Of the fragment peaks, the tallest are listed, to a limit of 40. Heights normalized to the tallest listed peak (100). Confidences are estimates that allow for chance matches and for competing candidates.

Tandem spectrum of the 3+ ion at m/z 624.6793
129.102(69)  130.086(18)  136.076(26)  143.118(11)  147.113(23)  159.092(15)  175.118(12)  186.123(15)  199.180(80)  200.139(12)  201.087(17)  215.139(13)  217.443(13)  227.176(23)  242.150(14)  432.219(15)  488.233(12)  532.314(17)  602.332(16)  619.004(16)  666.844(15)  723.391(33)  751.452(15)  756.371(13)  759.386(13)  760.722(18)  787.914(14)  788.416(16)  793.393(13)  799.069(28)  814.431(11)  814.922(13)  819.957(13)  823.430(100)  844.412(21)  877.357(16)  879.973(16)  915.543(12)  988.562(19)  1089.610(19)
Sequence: IIAELNETWEEKLRK (prob. 99%)
Mods: none | Elemental formula: C84H138N22O26 | Theoretical neutral mass: 1871.0153 Da | Mass error: +0.4 ppm | Observed mass: 1871.016 Da
Explained peaks: y(1) = 147.11 | y(7) = 988.56 | y(8) = 1089.61 | y(10)^2+ = 666.84 | y(11)^2+ = 723.39 | y(12)^2+ = 787.91 | y(13)^2+ = 823.43 | y(14)^2+ = 879.97 | b(2) = 227.18 | y(1)-H2O = 129.10 | y(1)-NH3 = 130.09 | y(3)-NH3^2+ = 200.14 | y(13)-H2O^2+ = 814.43 | y(13)-NH3^2+ = 814.92 | a(2) = 199.18 | prec-NH3^3+ = 619.00 | internal AE = 201.09 | Imm-W = 159.09 | y(12)^2+ 13C = 788.42

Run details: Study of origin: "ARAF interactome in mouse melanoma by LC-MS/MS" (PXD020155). Source species: Mus musculus. Sample details: strain: NRAS-mutated mouse melanoma cells; material: cultured melanoma cells; medium: HAM F-12 with 10% fetal bovine serum; extract: anti-ARAF immunoprecipitation, on-bead tryptic digest. Digestion enzyme: trypsin. Recorded with HCD fragmentation (instrument: Q Exactive HF-X).